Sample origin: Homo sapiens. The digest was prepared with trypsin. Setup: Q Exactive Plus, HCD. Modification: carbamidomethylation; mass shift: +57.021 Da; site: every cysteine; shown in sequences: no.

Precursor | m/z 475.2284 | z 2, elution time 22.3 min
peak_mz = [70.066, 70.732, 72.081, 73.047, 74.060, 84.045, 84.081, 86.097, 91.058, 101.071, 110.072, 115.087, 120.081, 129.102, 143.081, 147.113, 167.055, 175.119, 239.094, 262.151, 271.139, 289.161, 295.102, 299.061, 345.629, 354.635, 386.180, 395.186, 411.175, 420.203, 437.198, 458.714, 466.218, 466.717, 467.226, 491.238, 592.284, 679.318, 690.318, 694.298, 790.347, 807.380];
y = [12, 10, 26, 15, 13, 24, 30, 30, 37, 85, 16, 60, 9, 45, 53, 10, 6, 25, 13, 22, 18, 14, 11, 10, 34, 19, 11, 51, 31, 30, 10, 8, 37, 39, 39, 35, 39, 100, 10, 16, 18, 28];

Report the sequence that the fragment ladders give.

With a charge of 2+, the precursor at m/z 475.2284 amounts to 948.442 Da as a neutral molecule.

y series, reading in from the C-terminus, initial value water plus a proton (19.018):
y1 175.119: +156.101 = R
y2 289.161: +114.042 = N
y3 420.203: +131.042 = M
y4 491.238: +71.035 = A
y5 592.284: +101.046 = T
y6 679.318: +87.034 = S
y7 807.380: +128.062 = Q
Remainder from the last y ion to MH+: 142.07 = a mass that would fit A + A

b ladder as read from the N-terminus, with a proton (1.007) as the base:
b2 143.081: +142.074 = a mass that would fit A + A
b3 271.139: +128.058 = Q

These steps get as far as <gap 142.074>QSTAMNR, leaving the gaps open.

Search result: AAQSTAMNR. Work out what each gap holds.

AA accounts for the 142.074 gap (calc. 142.074).
Total: 948.445 Da calculated, 948.442 Da from the precursor.

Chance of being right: 99%
Identified fragments: y1 at 175.119, y2 at 289.161, y3 at 420.203, y4 at 491.238, y5 at 592.284, y6 at 679.318, y7 at 807.380, b2 at 143.081, b3 at 271.139, y7-NH3 at 790.347, y7-H2O^2 at 395.186, a2 at 115.087, p-NH3^2 at 466.717, immonium T at 74.060, immonium Q-NH3 at 84.045, immonium Q at 101.071